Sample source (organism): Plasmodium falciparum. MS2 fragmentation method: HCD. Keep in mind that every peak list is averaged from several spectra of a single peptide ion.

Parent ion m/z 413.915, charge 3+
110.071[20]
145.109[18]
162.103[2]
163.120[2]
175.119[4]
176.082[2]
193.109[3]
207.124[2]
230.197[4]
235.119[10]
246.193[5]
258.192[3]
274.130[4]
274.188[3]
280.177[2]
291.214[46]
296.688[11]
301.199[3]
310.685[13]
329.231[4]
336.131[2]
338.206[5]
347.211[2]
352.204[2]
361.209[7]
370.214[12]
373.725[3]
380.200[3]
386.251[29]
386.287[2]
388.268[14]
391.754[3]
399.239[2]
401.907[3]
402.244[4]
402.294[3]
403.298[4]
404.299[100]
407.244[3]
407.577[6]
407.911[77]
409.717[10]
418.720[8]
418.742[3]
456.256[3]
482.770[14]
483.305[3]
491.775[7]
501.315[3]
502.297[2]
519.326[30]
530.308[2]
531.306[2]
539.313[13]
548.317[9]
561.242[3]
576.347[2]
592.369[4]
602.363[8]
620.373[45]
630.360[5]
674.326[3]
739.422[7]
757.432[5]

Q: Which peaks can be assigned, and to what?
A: 110.071 imm H | 145.109 cleaved tag | 207.124 int. PH-CO | 230.197 a(1) | 235.119 int. PH | 258.192 b(1) | 274.188 y(1)-NH3 | 291.214 y(1) | 310.685 b(5)++ | 329.231 b(2) | 352.204 b(6)-H2O++ | 361.209 b(6)++ | 370.214 y(5)-H2O++ | 386.251 b(3) | 386.287 y(2)-H2O | 404.299 y(2) | 407.911 prec-H2O+++ | 409.717 b(7)-H2O++ | 418.720 b(7)++ | 418.742 y(6)-H2O++ | 456.256 y(7)++ | 482.770 y(8)-H2O++ | 483.305 b(4) | 491.775 y(8)++ | 501.315 y(3)-H2O | 502.297 y(3)-NH3 | 519.326 y(3) | 602.363 y(4)-H2O | 620.373 prec++ | 739.422 y(5)-H2O | 757.432 y(5)

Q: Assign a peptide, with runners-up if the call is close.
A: [iTRAQ4plex]-IAGPHTDLK[iTRAQ4plex] 99%

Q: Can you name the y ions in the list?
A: y1, y2, y3, y5, y7 and y8.

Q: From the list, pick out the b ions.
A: b1, b2, b3, b4, b5, b6 and b7.